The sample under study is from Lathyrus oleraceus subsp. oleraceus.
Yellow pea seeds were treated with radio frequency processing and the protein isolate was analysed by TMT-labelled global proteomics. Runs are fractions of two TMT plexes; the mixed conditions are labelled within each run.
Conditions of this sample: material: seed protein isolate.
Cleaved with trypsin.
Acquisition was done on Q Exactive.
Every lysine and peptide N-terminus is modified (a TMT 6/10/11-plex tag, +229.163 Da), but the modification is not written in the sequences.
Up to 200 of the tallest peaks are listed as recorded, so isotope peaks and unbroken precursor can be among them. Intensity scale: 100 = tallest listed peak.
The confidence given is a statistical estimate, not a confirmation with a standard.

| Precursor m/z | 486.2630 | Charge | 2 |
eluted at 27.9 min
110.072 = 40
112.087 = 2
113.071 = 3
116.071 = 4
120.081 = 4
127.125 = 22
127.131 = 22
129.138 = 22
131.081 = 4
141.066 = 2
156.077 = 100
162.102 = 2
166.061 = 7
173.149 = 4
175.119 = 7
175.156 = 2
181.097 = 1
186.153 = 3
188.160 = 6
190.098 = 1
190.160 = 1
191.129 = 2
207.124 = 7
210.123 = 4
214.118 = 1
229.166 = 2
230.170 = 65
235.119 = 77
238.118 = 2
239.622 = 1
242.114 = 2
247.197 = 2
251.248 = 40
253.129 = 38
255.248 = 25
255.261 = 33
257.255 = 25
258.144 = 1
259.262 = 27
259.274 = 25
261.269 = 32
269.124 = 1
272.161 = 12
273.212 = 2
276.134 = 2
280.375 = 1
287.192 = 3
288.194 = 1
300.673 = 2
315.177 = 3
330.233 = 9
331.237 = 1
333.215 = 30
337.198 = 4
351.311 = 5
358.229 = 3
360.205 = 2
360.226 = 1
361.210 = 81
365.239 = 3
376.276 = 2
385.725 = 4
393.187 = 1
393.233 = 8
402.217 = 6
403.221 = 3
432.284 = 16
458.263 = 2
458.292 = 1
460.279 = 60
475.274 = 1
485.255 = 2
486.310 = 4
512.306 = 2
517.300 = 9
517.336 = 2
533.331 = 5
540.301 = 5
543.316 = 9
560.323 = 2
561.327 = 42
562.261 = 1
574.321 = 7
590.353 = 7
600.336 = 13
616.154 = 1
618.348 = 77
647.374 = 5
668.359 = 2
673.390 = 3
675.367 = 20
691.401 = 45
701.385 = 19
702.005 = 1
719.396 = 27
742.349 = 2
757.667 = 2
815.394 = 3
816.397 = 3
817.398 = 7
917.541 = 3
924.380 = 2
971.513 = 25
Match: MVTGTPH
Conf.: 98%
Alternatives: none close
Chemical formula: C39[13C]4H71N10[15N]O12S; Calculated mass: 970.5109 Da; Mass error: +0.6 ppm; Specificity: one end was not made by the enzyme; Order not fixed by the main ion series: none
Fragment annotation:
110.072  imm H
127.125  reporter
127.131  reporter
129.138  reporter
156.077  y1
230.170  tag ion
235.119  y2-H2O
253.129  y2
258.144  internal VTG
333.215  a1
361.210  b1
393.187  y4-H2O
432.284  a2
460.279  b2
533.331  a3
543.316  b3-H2O
561.327  b3
590.353  a4
600.336  b4-H2O
618.348  b4
691.401  a5
701.385  b5-H2O
719.396  b5
971.513  parent